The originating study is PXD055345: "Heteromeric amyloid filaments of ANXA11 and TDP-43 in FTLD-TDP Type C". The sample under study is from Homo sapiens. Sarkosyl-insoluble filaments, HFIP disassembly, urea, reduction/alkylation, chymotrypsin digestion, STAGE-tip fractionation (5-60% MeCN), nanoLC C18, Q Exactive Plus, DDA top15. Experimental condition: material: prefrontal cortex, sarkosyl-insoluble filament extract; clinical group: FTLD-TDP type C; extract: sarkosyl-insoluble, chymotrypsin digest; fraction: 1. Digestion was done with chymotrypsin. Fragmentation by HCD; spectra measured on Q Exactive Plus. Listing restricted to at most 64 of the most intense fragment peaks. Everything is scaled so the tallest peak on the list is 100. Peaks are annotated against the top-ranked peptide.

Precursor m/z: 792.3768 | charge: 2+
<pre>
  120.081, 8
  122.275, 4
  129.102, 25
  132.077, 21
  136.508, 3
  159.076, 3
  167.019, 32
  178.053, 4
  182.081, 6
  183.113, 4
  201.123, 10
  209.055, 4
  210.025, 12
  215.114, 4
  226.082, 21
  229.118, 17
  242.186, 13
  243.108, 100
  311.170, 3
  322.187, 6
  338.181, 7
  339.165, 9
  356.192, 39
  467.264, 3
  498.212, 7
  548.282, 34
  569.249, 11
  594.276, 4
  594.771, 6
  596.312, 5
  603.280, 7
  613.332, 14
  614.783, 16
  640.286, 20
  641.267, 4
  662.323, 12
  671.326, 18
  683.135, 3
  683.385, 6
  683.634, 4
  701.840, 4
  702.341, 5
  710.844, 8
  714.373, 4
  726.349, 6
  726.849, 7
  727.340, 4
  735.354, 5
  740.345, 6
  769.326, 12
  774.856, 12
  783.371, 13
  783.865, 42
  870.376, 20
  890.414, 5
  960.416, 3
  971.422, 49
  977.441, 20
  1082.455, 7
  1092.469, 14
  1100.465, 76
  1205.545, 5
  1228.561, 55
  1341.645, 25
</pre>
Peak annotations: 182.08: y1, 338.18: y2, 498.21: y3, 569.25: y4, 640.29: y5, 769.33: y6, 870.38: y7, 971.42: y8, 1100.47: y9, 1228.56: y10, 614.78: y10^2, 1341.65: y11, 671.33: y11^2, 735.35: y12^2, 243.11: b2, 356.19: b3, 613.33: b5, 714.37: b6, 701.84: b12^2, 1082.46: y9-18, 662.32: y11-18^2, 726.35: y12-18^2, 726.85: y12-17^2, 226.08: b2-17, 339.17: b3-17, 467.26: b4-17, 215.11: a2, 783.37: precursor-18^2, 783.87: precursor-17^2, 242.19: int(LK), 702.34: b12^2 isotope
Sequence: NQLKETTEAAC(cam)RY (confident, 99%)
Modifications: carbamidomethylation on C11
Elemental formula: C65H106N20O24S
Precursor error: -1.2 ppm
Explained intensity: 67%
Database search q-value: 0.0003
From protein: Glutathione S-transferase kappa 1 (GSTK1, Q9Y2Q3)
Protein positions: 166-178
Organism: Homo sapiens
Specificity: one end was not made by the enzyme
Residues whose order the peaks leave open: none